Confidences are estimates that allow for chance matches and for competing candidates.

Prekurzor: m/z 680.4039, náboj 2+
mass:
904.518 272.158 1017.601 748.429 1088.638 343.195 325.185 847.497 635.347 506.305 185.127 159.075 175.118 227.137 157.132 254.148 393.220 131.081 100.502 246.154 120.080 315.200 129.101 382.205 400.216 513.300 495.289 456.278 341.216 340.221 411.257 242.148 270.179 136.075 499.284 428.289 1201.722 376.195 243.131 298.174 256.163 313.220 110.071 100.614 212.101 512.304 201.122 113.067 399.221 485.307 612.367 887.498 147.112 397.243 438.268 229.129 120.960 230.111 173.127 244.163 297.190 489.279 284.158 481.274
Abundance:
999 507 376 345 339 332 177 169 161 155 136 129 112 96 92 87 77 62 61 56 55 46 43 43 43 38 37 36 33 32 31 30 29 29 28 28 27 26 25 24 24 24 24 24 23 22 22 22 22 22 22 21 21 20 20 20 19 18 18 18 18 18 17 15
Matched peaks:
175.118  y1 +R
246.154  y2 +A
393.220  y3 +F
506.305  y4 +L
635.347  y5 +E
748.429  y6 +L
847.497  y7 +V
904.518  y8 +G
1017.601  y9 +L
1088.638  y10 +A
1201.722  y11 +I
159.075  b2 +SA
272.158  b3 +I
343.195  b4 +A
456.278  b5 +L
513.300  b6 +G
612.367  b7 +V
229.129  y2-NH3
376.195  y3-NH3
489.279  y4-NH3
887.498  y8-NH3
254.148  b3-H2O
325.185  b4-H2O
438.268  b5-H2O
495.289  b6-H2O
131.081  a2
244.163  a3
315.200  a4
485.307  a6
157.132  int AI-CO
185.127  int AI
242.148  int ALG
243.131  int LE
256.163  int AIA
270.179  int LGV
341.216  int ALGV
399.221  int GVLE
120.080  Imm-F
Possible sequences: {"SAIALGVLELFAR": "99%"}
PTMs: none; Chemical formula: C63H106N16O17; Precursor error: +0.8 ppm; Neutral mass: 1358.793 Da

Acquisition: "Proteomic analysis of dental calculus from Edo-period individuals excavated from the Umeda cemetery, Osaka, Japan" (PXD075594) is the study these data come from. Calculus (<10 mg) decalcified with EDTA (Tryps-IN protocol); EDTA supernatant and washed pellet fractions digested with trypsin and Lys-C, C18 StageTip cleanup; LC-MS/MS on Orbitrap Q Exactive Plus. Recorded for this sample: organism: Homo sapiens; material: dental calculus (archaeological). The protease here was trypsin. Data were collected with HCD fragmentation on Q Exactive Plus.